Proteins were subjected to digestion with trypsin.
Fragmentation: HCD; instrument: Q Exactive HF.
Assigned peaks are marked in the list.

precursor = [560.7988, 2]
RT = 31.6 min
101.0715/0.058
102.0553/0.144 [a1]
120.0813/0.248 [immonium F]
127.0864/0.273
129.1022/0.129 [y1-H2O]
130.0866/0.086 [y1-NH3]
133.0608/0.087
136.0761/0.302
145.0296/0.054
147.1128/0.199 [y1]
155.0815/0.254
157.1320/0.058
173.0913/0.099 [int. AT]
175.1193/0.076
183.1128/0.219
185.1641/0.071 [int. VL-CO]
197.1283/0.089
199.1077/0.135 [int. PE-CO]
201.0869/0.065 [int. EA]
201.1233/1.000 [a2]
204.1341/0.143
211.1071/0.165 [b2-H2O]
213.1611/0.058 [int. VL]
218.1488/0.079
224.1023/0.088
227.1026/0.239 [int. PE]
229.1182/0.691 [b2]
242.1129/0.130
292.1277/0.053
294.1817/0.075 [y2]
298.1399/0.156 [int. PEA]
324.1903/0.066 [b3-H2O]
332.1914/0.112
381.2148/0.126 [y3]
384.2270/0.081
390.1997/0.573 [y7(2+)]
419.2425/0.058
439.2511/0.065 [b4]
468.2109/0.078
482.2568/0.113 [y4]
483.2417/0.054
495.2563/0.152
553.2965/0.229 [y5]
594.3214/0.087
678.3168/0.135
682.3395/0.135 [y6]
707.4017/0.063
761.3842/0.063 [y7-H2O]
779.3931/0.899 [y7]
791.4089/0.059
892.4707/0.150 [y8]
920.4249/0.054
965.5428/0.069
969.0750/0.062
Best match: EVLPEATSFK (0.99)
Mods: none; Formula: C51H81N11O17; Share of listed intensity explained: 66%; Bond coverage: 8 of 9; Order not shown by the fragments: E1-V2
Another precursor seems to contribute: GPSGLLVYQGK (2+), giving b2 155.0815, y2 204.1341, b3 242.1129, y3 332.1914, y4 495.2563, y5 594.3214